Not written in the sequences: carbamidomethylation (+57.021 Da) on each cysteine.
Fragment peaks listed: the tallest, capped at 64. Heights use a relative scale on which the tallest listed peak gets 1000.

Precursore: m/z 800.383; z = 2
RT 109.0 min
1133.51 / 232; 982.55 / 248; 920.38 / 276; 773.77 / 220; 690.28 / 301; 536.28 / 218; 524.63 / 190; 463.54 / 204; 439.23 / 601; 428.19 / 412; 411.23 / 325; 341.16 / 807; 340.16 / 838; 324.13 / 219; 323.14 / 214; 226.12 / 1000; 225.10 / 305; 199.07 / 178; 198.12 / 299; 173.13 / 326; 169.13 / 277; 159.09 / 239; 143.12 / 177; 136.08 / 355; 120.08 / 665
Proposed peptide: AGLPQNVMVDFSHAN (90%)
Elemental formula: C69H106N20O22S
Calculated mass: 1598.7511 Da
Cleavages seen: 5 of 14
Protein's organism: Proteus mirabilis
Fragment ions: 120.08 [imm. F], 324.13 [y3-NH3], 340.16 [int. PQN], 341.16 [y3], 428.19 [y4], 439.23 [int. PQNV], 690.28 [y6], 920.38 [y8], 1133.51 [y10]

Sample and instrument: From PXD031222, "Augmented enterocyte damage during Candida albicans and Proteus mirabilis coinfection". Species listed for the study: Candida albicans and Proteus mirabilis HI4320. Experimental condition: strain: HI4320; medium: KBM cell culture medium; treatment: none (unconditioned medium); time: 5 h. For digestion, trypsin was used. Instrument = Q Exactive HF.